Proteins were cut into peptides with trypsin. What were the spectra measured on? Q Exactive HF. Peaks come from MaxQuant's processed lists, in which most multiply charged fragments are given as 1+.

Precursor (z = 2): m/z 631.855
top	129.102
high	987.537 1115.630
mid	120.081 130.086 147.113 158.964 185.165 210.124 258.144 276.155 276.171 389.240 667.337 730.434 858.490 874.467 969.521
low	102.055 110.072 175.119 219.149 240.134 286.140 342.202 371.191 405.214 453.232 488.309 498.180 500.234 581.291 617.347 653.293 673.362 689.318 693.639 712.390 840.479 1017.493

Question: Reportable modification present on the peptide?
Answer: No reportable modification.

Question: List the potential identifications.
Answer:
1. FKEQLEVIEK, 0.99

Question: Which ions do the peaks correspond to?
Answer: {"147.113": "y1", "276.155": "y2", "389.240": "y3", "488.309": "y4", "617.347": "y5", "730.434": "y6", "858.490": "y7", "1115.630": "y9", "276.171": "b2", "405.214": "b3", "874.467": "b7", "129.102": "y1-H2O", "130.086": "y1-NH3", "258.144": "y2-H2O", "840.479": "y7-H2O", "342.202": "internal LEV", "371.191": "internal EQL", "500.234": "internal EQLE", "102.055": "imm E", "120.081": "imm F"}

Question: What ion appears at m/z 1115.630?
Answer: The peak at m/z 1115.630 belongs to y9, i.e. the last 9 residues (KEQLEVIEK), charge 1+.

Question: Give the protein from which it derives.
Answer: Luciferase-like monooxygenase family protein (NVIE_015060, A0A060HKE5), residues 129 to 138.

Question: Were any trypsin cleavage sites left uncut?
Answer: 1; cleavage was missed after K2.